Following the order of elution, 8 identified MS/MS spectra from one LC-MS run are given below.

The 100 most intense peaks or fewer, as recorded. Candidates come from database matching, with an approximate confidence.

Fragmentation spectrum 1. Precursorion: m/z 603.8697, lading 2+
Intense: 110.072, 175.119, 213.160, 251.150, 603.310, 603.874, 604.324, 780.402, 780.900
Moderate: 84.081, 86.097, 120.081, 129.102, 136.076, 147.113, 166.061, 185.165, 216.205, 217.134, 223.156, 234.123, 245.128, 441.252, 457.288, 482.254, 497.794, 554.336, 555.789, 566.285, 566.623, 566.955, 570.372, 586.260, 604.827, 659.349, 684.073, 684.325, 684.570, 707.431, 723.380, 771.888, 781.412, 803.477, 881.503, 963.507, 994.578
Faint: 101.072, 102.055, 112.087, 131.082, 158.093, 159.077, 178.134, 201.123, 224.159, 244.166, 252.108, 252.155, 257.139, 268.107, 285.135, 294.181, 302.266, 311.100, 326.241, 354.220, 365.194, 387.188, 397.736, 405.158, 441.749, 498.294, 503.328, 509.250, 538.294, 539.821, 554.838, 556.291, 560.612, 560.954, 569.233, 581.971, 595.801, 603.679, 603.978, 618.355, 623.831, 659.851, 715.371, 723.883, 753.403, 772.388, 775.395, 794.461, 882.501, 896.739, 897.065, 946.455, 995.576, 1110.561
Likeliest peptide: VLLSSHLGRPK (very high, 99%)
Mods: none
Chemical formula: C54H95N17O14
Precursor error: +0.3 ppm
Matched peaks: K-NH3 immonium 84.08, L/I immonium 86.10, H immonium 110.07, R-NH3 immonium 112.09, y1-H2O 129.10, y1 147.11, a2 185.17, b2 213.16, y2 244.17, b3 326.24, y6++ 354.22, y7++ 397.74, y8++ 441.25, y8++ M+1 441.75, y4 457.29, y9++ 497.79, y9++ M+1 498.29, y10++ 554.34, y10++ M+1 554.84, y5 570.37, prec++ 603.87, y6 707.43, y7 794.46, y8 881.50, y8 M+1 882.50, y9 994.58, y9 M+1 995.58

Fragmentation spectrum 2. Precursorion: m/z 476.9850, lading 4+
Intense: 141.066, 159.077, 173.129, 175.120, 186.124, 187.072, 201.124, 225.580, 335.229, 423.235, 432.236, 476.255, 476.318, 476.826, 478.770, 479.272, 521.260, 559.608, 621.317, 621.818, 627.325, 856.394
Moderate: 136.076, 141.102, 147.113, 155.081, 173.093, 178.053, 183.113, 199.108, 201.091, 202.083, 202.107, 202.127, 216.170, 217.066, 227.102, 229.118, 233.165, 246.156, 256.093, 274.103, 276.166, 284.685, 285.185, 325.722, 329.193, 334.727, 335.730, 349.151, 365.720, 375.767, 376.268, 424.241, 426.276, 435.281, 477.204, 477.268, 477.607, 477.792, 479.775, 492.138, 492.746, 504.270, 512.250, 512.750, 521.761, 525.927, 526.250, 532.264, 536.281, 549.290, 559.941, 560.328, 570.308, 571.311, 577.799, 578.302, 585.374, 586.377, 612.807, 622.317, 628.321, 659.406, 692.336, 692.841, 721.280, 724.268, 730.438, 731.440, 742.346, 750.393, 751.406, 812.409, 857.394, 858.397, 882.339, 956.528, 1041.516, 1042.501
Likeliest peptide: DLTKDM(ox)NDPEAVKWAR (very high, 99%)
Mods: oxidation on M6
Chemical formula: C81H129N23O28S
Precursor error: +0.6 ppm
Matched peaks: y1 175.12, a2 201.12, a2 M+1 202.13, b2 229.12, y2 246.16, y6++ 365.72, y3 432.24, y8++ 478.77, y8++ M+1 479.27, y8++ M+2 479.78, internal DM(ox)ND 492.14, y13+++ 525.93, y9++ 536.28, y14+++ 559.61, y14+++ M+1 559.94, y4 560.33, y5 659.41, y6 730.44, y6 M+1 731.44, y8 956.53

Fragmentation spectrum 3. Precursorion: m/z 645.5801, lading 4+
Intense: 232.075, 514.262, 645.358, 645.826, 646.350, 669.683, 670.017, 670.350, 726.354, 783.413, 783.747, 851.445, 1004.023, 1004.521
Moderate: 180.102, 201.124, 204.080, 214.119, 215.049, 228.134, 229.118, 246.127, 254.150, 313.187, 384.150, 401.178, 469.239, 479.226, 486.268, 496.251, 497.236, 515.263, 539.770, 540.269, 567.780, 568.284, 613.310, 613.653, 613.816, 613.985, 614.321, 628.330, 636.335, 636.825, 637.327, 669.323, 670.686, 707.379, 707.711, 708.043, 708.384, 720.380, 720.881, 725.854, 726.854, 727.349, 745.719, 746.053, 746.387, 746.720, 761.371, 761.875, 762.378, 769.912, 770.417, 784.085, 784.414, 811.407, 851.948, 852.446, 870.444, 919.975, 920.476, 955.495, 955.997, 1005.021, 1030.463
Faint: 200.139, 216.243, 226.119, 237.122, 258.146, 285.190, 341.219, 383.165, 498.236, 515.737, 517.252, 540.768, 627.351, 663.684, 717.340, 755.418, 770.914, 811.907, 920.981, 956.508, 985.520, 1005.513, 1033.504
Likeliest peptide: AC(cam)IDIPAHYVC(cam)VATGSRPNRPPK (very high, 99%)
Mods: carbamidomethylation on C2 and carbamidomethylation on C11
Chemical formula: C111H179N35O32S2
Precursor error: +0.6 ppm
Matched peaks: a2 204.08, b2 232.08, y3 341.22, internal PAHYV 568.28, y16+++ 613.65, y16+++ M+1 613.99, y16+++ M+2 614.32, y18+++ 669.68, y18+++ M+1 670.02, y18+++ M+2 670.35, y18+++ M+3 670.69, y19+++ 707.38, y19+++ M+1 707.71, y19+++ M+2 708.04, y19+++ M+3 708.38, y13++ 720.38, y13++ M+1 720.88, y20+++ 745.72, y20+++ M+1 746.05, y20+++ M+2 746.39, y20+++ M+3 746.72, y14++ 769.91, y14++ M+1 770.42, y14++ M+2 770.91, y21+++ 783.41, y21+++ M+1 783.75, y21+++ M+2 784.09, y21+++ M+3 784.41, y15++ 851.45, y15++ M+1 851.95, y15++ M+2 852.45, y16++ 919.98, y16++ M+1 920.48, y16++ M+2 920.98, y17++ 955.50, y17++ M+1 956.00, y18++ 1004.02, y18++ M+1 1004.52, y18++ M+2 1005.02

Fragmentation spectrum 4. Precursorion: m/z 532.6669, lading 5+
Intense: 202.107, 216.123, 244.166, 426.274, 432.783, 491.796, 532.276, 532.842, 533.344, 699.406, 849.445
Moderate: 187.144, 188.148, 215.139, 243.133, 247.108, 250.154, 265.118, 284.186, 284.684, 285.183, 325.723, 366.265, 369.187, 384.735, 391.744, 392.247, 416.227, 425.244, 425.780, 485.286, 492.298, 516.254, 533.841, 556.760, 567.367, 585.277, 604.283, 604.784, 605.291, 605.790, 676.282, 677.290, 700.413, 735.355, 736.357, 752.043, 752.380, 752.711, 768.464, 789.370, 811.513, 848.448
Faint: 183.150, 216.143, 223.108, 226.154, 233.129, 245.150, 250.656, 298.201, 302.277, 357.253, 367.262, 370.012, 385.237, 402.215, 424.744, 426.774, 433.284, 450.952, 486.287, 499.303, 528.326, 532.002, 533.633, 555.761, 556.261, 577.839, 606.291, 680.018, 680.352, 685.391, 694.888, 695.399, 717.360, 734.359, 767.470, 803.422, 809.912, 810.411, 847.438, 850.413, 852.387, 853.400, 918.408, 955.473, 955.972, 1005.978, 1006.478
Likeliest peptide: IEYSEKYQDDSFEYRHVILPK (high, 90%)
Mods: none
Chemical formula: C122H179N29O38
Precursor error: +0.6 ppm
Matched peaks: a2 215.14, a2 M+1 216.14, y2-H2O 226.15, b2 243.13, y2 244.17, y3 357.25, y9++ 577.84, y16+++ 680.02, y16+++ M+1 680.35, y11++ 694.89, y18+++ 752.04, y18+++ M+1 752.38, y18+++ M+2 752.71, y13++ 809.91, y13++ M+1 810.41, y15++ 955.47, y15++ M+1 955.97

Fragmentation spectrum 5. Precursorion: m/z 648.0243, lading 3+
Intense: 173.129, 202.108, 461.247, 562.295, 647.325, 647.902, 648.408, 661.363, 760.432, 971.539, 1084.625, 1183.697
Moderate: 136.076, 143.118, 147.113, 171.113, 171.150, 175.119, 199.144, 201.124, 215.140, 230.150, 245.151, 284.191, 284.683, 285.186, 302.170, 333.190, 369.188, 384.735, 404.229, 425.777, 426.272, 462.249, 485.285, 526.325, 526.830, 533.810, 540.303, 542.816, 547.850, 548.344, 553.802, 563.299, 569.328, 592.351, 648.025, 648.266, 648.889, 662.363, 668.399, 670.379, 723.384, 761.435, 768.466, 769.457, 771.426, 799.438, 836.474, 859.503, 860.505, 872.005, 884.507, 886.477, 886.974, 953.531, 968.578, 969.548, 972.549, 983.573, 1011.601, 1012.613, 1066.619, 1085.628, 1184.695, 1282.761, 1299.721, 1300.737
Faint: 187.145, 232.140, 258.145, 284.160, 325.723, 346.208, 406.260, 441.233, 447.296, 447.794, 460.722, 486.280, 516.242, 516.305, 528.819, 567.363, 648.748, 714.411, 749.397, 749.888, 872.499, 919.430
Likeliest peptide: AVDSNKALLGHLMFVAQK (high, 90%)
Mods: none
Chemical formula: C87H144N24O24S
Precursor error: +0.2 ppm
Matched peaks: a2 143.12, y1 147.11, b2 171.11, a3 258.15, y3 346.21, b11++ 553.80, y5 592.35, prec+++ 648.03, y6 723.38, b14++ 749.40, b8 799.44, y7 836.47, y16++ 886.48, y16++ M+1 886.97, b10 969.55, prec++ 971.54

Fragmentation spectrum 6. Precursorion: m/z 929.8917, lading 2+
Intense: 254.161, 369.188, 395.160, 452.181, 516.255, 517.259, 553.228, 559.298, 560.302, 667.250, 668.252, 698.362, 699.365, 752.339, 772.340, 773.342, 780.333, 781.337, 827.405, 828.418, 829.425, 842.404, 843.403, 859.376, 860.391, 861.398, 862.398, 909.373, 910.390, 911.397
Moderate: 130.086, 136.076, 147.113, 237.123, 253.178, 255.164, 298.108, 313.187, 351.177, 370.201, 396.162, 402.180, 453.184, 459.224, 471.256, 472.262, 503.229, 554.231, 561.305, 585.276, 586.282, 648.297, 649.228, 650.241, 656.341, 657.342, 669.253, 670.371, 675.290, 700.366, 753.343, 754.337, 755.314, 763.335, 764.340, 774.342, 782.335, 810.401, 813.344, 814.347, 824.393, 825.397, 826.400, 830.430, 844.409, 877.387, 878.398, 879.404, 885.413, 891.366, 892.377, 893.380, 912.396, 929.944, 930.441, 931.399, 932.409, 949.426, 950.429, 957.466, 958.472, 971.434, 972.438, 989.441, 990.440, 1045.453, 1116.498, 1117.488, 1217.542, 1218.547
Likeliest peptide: TYDDFTAC(cam)LPPNEC(cam)R (high, 90%)
Mods: carbamidomethylation on C8 and carbamidomethylation on C14
Chemical formula: C78H115N21O28S2
Precursor error: +1.4 ppm
Matched peaks: Y immonium 136.08, a2 237.12, y5 675.29, y6-H2O 754.34, y6-NH3 755.31, y6 772.34, y6 M+1 773.34, y6 M+2 774.34, y8 1045.45, y9 1116.50, y10 1217.54, y10 M+1 1218.55

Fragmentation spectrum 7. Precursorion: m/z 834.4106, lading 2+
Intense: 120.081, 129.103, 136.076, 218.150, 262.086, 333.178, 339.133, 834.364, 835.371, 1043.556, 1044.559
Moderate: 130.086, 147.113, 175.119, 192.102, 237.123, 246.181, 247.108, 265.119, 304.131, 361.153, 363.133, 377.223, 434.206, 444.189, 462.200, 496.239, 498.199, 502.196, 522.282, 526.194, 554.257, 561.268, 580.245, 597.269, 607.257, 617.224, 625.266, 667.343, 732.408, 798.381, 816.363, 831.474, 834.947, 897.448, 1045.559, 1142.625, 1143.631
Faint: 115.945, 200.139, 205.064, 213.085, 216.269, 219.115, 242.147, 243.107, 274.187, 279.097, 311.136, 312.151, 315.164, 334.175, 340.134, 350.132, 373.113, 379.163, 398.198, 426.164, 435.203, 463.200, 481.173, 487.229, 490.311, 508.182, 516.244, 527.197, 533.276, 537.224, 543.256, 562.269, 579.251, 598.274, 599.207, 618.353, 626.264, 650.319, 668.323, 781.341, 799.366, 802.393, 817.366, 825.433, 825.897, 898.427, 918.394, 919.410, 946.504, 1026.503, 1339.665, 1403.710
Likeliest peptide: YTGGM(ox)VPDVNQIMVK (very high, 99%)
Mods: oxidation on M5
Chemical formula: C72H118N18O23S2
Precursor error: +0.5 ppm
Matched peaks: y1-H2O 129.10, y1-NH3 130.09, Y immonium 136.08, y1 147.11, internal GM(ox) 205.06, internal PD 213.09, a2 237.12, internal NQ 243.11, y2 246.18, b2-H2O 247.11, internal GGM(ox) 262.09, b2 265.12, b3-H2O 304.13, b4-H2O 361.15, internal TGGM(ox) 363.13, y3 377.22, b4 379.16, b5-CH4SO 462.20, b5-CH4SO M+1 463.20, y4 490.31, a5 498.20, b5-H2O 508.18, y9++ 522.28, b5 526.19, b5 M+1 527.20, internal PDVNQ 554.26, b6-CH4SO 561.27, b6-CH4SO M+1 562.27, a6 597.27, a6 M+1 598.27, b6-H2O 607.26, b6 625.27, b6 M+1 626.26, internal PDVNQI 667.34, y6 732.41, prec-NH3++ 825.90, y7 831.47, b9-H2O 918.39, y8 946.50, y9 1043.56, y9 M+1 1044.56, y9 M+2 1045.56, y10 1142.63, y10 M+1 1143.63, y13 1403.71

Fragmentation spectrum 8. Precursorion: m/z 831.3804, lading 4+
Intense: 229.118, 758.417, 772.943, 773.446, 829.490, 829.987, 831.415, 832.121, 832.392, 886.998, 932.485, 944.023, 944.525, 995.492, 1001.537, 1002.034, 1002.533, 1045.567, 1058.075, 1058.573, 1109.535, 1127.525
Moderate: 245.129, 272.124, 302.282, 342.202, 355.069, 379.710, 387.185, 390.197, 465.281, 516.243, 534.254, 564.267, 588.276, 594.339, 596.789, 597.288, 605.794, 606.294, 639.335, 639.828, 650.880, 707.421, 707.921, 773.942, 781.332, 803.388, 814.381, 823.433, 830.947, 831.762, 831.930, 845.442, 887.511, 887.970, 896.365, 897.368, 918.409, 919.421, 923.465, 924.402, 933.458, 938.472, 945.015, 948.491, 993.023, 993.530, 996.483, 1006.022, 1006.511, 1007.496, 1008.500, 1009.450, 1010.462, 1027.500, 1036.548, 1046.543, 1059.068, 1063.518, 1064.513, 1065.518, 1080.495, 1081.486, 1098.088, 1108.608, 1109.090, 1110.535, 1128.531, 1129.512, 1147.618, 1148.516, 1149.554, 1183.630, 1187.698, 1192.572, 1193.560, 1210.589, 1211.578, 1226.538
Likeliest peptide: DLIAEASTAGVM(ox)TAQTKDEFM(ox)ALDFEDGEGK (high, 90%)
Mods: oxidation on M12 and oxidation on M21
Chemical formula: C140H220N34O55S2
Precursor error: +0.6 ppm
Matched peaks: b2 229.12, b3 342.20, y4 390.20, y7 781.33, y8 896.37, y8 M+1 897.37, y16++ 924.40, y9 1009.45, y9 M+1 1010.46, y10 1080.50, b22-H2O++ 1148.52

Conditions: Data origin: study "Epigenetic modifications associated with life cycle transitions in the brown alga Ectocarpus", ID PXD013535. Species of origin: Ectocarpus siliculosus. Conditions of this sample: strain: Ec32; material: histones from isolated nuclei; extract: acid-extracted histones, SDS-PAGE gel band, protease digest. Cleaved with trypsin. The instrument in this experiment was Q Exactive HF-X; ions were fragmented by HCD.